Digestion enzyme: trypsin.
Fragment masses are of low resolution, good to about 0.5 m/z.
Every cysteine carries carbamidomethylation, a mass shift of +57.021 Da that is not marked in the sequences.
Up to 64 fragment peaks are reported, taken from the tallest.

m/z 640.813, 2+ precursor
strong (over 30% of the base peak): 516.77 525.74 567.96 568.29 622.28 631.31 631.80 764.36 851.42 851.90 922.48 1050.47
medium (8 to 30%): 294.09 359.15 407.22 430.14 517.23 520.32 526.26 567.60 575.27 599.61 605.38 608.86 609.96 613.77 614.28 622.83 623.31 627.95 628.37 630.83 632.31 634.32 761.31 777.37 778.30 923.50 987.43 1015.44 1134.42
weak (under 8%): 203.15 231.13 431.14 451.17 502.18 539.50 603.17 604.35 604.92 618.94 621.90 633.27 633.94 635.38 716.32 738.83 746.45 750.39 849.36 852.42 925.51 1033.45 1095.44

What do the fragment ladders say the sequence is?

Neutral precursor mass: 1279.611 Da, from m/z 640.813 at charge 2+.

y ladder from the C-terminus, baseline water + proton = 19.018:
y2 294.09: +275.07 = perhaps C(+57.02) + D, or F + K/Q, or K/Q + M(+15.99) (order unknown)
y3 407.22: +113.13 = L/I
y4 520.32: +113.10 = L/I
y6 764.36: +244.04 = perhaps D + E, or F + P, or L/I + M, or M(+15.99) + P (order unknown)
y7 851.42: +87.06 = S
y8 922.48: +71.06 = A
y9 1050.47: +127.99 = K/Q
From the end of the y ladder to the whole peptide (MH+): 230.15 = perhaps D + D, or E + T, or M + V (order unknown)

b fragments, read from the N-terminus, starting with one proton (1.007):
b2 231.13: +230.12 = perhaps D + D, or E + T, or M + V (order unknown)
b3 359.15: +128.02 = K/Q
b4 430.14: +70.99 = A
b5 517.23: +87.09 = S
b7 761.31: +244.08 = perhaps D + E, or F + P, or L/I + M, or M(+15.99) + P (order unknown)
b9 987.43: +226.12 = perhaps E + P, or L/I + L/I (order unknown)
b10 1134.42: +146.99 = a mass that would fit F, or M(+15.99)
Subtracting water and the last b ion from MH+: 128.19 = K/Q

Reading, N- to C-terminus: <gap 230.12>(K/Q)AS<gap 244.08>LL<gap 146.99>(K/Q) (unresolved stretches are given as masses). Read L as L or I.

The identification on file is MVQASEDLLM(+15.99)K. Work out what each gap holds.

230.12 = MV (calculated 230.109)
244.08 = ED (calculated 244.070)
146.99 = M(+15.99) (calculated 147.035)
The whole peptide comes to 1279.615 Da, against 1279.611 measured.

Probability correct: 99%
Peak identities:
851.42  y7
922.48  y8
525.74  y9++
631.80  parent-H2O++
1050.47  y9
764.36  y6
359.15  b3
517.23  b5
430.14  b4
1134.42  b10
294.09  y2
575.27  y10++
520.32  y4
407.22  y3
923.50  y8 13C
761.31  b7
987.43  b9
231.13  b2
1033.45  y9-NH3
746.45  y6-H2O
203.15  a2
431.14  b4 13C